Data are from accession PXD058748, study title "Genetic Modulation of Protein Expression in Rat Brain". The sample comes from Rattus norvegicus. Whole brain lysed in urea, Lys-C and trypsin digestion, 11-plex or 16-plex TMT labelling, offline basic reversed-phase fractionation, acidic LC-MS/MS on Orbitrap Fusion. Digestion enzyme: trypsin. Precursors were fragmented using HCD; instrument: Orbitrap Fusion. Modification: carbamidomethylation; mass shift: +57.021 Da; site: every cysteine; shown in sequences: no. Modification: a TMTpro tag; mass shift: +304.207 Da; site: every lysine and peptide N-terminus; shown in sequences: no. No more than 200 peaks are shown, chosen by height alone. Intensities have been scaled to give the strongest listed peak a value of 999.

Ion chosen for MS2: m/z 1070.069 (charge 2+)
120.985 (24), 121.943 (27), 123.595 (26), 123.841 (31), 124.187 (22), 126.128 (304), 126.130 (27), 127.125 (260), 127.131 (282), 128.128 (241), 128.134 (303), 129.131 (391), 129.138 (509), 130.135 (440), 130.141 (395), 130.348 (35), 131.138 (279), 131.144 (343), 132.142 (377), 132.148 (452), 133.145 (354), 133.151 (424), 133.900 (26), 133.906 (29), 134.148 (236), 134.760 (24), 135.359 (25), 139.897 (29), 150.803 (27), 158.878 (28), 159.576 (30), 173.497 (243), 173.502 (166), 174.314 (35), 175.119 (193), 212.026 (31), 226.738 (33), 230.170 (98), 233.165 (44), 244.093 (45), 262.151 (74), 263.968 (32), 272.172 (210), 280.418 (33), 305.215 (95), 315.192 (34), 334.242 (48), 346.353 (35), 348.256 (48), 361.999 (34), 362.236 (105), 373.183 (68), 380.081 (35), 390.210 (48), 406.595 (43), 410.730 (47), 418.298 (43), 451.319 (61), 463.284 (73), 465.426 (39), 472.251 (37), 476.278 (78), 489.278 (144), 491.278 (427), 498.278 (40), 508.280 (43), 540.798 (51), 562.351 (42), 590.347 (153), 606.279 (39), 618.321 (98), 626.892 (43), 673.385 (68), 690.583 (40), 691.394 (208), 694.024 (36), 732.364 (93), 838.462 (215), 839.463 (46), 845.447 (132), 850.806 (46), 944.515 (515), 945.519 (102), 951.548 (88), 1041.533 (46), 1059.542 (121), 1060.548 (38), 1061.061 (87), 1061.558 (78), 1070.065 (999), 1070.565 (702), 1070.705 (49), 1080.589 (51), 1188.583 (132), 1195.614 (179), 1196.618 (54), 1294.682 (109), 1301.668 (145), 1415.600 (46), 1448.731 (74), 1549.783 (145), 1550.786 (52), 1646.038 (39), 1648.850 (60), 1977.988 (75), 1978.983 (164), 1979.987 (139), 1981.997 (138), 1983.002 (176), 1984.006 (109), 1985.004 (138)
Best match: GEVTFLEDVLNEVQSR
ID confidence: very high, 99%
Modifications: only the fixed ones | Molecular formula: C87[13C]7H152N22[15N]2O32 | Bond coverage: 15 of 15 | Protein: Probable arginine--tRNA ligase, mitochondrial (Rars2, B0BNA3) | Species: Rattus norvegicus | Residues the ladder does not order: none
Assignments:
1070.065,precursor 2+
1070.565,precursor 2+ 13C
944.515,y8
129.138,tag reporter
132.148,tag reporter
130.135,tag reporter
491.278,b2
133.151,tag reporter
130.141,tag reporter
129.131,tag reporter
132.142,tag reporter
133.145,tag reporter
131.144,tag reporter
126.128,tag reporter
128.134,tag reporter
127.131,tag reporter
131.138,tag reporter
127.125,tag reporter
128.128,tag reporter
134.148,tag reporter
838.462,b5
691.394,b4
175.119,y1
1195.614,b8
590.347,b3
1549.783,y13
1301.668,y11
489.278,y4
1188.583,y10
845.447,y7
1059.542,y9
1294.682,b9
362.236,b1
945.519,y8 13C
618.321,y5
305.215,whole tag
732.364,y6
951.548,b6
1061.061,precursor-H2O 2+
1061.558,precursor-H2O 2+ 13C
1448.731,y12
262.151,y2
463.284,a2
673.385,b4-H2O
373.183,y3-NH3
1648.850,y14
1196.618,b8 13C
1550.786,y13 13C
1080.589,b7
390.210,y3
334.242,a1
1041.533,y9-H2O
839.463,b5 13C
244.093,internal NE
562.351,a3
1060.548,y9 13C
472.251,y4-NH3
126.130,tag reporter